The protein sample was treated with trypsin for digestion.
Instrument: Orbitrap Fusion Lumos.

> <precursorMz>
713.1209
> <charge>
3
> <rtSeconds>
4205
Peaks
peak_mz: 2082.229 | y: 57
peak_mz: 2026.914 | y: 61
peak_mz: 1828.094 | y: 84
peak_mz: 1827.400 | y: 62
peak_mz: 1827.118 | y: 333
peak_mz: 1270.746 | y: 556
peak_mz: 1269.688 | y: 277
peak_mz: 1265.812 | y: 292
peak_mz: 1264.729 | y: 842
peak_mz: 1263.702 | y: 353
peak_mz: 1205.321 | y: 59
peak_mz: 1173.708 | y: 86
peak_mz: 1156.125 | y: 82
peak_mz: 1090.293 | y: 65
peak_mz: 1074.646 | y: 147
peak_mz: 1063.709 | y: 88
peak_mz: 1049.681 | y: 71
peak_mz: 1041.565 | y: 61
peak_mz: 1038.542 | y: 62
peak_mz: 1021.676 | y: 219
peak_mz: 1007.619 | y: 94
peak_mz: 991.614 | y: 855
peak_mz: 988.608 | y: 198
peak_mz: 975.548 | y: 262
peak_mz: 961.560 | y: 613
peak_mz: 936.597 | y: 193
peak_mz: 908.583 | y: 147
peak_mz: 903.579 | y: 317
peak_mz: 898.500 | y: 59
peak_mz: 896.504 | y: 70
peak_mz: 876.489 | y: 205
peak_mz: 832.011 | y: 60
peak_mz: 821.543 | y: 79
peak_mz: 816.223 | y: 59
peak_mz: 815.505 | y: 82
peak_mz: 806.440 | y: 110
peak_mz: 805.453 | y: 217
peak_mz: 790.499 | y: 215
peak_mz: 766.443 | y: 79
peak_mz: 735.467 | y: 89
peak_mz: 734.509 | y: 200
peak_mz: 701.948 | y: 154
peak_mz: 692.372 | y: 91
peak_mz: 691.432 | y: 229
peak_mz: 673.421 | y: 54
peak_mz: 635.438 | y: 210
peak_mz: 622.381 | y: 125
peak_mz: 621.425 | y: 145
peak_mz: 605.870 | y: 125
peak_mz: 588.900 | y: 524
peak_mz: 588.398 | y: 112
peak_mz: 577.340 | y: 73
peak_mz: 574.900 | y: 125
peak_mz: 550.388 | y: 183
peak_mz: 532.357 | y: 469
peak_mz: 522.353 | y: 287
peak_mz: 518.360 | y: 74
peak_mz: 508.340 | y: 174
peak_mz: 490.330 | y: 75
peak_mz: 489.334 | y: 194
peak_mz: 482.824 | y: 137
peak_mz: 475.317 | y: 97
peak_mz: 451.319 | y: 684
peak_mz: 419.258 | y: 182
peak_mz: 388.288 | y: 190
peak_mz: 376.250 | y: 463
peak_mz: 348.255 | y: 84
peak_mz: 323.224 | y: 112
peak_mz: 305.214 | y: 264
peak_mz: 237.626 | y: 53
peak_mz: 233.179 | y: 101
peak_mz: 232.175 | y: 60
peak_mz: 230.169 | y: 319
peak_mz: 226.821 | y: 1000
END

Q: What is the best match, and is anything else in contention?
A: [+304.2071]-AVGK[+304.2071]VLPELNGK[+304.2071], probability 0.99

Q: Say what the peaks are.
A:
intact tag 305.21
a1 348.26
b1 376.25
y1 451.32
b2 475.32
b4^2 482.82
y2-H2O 490.33
y2 508.34
b5^2 532.36
b6^2 588.90
y3 622.38
b8^2 701.95
y4 735.47
b10^2 815.51
y6 961.56
b5 1063.71
y7 1074.65
y8 1173.71